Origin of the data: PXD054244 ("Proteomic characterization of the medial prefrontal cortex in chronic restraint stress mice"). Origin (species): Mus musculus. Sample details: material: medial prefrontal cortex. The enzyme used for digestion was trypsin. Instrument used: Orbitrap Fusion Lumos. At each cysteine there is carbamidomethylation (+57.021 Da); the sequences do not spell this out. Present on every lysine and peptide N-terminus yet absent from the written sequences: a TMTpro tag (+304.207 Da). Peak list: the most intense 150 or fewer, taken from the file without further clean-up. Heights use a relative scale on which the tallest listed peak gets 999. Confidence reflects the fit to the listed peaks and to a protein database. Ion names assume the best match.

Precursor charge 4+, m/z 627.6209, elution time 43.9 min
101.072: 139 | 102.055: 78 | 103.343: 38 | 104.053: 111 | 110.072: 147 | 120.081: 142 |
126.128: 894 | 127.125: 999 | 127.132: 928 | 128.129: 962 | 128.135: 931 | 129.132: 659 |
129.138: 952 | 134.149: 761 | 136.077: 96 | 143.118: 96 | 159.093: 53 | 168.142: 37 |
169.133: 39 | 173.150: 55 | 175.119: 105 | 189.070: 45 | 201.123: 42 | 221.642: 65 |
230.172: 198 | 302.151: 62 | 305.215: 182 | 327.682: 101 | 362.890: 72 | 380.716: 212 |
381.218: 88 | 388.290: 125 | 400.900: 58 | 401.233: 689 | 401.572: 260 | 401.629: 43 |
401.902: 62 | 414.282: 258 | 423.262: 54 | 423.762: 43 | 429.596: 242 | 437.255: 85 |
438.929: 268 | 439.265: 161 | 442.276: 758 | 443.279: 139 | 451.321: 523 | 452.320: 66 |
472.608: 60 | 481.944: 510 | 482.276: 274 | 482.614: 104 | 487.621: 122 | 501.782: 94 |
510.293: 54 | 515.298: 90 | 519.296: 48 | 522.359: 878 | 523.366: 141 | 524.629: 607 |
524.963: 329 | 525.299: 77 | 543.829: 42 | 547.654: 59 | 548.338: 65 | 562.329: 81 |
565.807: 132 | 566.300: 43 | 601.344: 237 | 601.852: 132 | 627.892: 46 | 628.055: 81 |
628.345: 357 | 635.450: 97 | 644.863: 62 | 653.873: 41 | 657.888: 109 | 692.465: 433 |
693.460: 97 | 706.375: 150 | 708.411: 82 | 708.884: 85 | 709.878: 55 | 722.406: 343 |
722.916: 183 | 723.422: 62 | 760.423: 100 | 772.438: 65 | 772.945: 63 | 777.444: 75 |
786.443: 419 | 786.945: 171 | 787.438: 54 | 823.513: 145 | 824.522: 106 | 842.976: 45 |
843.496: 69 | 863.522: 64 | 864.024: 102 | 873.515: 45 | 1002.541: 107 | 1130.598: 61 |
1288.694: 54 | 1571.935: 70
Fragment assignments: 451.321 is y1+, 522.359 is y2+, 635.450 is y3+, 692.465 is y4+, 823.513 is y5+, 442.276 is b1+, 221.642 is b1++, 327.682 is b3++, 543.829 is b4++, 362.890 is b4+++, 601.344 is b5++, 401.233 is b5+++, 657.888 is b6++, 438.929 is b6+++, 722.406 is b7++, 481.944 is b7+++, 786.443 is b8++, 524.629 is b8+++, 842.976 is b9++, 562.329 is b9+++, 777.444 is b8-H2O++, 414.282 is a1+, 189.070 is int MG, 548.338 is int DK, 760.423 is int PDKD, 1002.541 is int PDKDLE, 101.072 is imm(Q), 102.055 is imm(E), 104.053 is imm(M), 110.072 is imm(H), 305.215 is intact tag, 126.128 is reporter, 127.125 is reporter, 127.132 is reporter, 128.129 is reporter, 128.135 is reporter, 129.132 is reporter, 129.138 is reporter, 134.149 is reporter, 439.265 is b6+++ iso1, 443.279 is b1+ iso1, 452.320 is y1+ iso1, 482.276 is b7+++ iso1, 482.614 is b7+++ iso2, 523.366 is y2+ iso1, 524.963 is b8+++ iso1, 525.299 is b8+++ iso2, 786.945 is b8++ iso1, 824.522 is y5+ iso1
Match: HPDKDLEQLMGIAK (confidence 99%)
Calculated mass: 2506.4399 Da | Mass error: +5.8 ppm | Intensity explained: 77% | Bond coverage: 12 of 13 | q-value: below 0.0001 | Residues whose order the peaks leave open: P2-D3